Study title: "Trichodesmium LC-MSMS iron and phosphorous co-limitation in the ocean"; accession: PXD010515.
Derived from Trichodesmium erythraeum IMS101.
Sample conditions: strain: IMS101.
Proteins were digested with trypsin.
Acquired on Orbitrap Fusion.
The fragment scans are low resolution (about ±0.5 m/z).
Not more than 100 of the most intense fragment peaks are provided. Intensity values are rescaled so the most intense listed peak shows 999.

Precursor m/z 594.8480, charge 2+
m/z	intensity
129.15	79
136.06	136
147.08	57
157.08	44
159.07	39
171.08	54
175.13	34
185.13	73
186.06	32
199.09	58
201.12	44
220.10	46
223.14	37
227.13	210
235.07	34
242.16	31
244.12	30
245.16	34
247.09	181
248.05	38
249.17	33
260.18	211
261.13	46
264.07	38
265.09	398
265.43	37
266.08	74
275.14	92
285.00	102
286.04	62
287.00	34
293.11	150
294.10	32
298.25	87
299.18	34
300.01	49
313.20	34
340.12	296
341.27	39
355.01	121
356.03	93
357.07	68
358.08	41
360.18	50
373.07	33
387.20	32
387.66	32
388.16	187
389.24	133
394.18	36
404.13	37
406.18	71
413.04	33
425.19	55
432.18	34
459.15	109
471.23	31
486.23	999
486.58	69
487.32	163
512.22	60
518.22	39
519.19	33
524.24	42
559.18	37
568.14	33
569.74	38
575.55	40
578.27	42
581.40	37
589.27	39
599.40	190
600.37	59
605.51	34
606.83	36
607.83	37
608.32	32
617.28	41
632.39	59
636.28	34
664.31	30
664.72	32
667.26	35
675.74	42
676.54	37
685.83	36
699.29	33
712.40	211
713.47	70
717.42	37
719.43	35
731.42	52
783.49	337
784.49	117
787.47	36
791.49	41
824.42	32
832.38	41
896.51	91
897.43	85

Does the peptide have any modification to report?
The answer is no.

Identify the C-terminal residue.
Lysine (K).

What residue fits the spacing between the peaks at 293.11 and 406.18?
The step is 113.07; leucine or isoleucine (L/I) has residue mass 113.08 and matches it.

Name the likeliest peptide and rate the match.
EYLALIPEIK (99%)

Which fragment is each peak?
486.23,y4
265.09,a2
783.49,y7
712.40,y6
260.18,y2
599.40,y5
388.16,b3-H2O
293.11,b2
136.06,Imm-Y
389.24,y3
784.49,y7 M+1
459.15,b4-H2O
275.14,b2-H2O
896.51,y8
406.18,b3
713.47,y6 M+1
600.37,y5 M+1
147.08,y1
581.40,y5-H2O
242.16,y2-H2O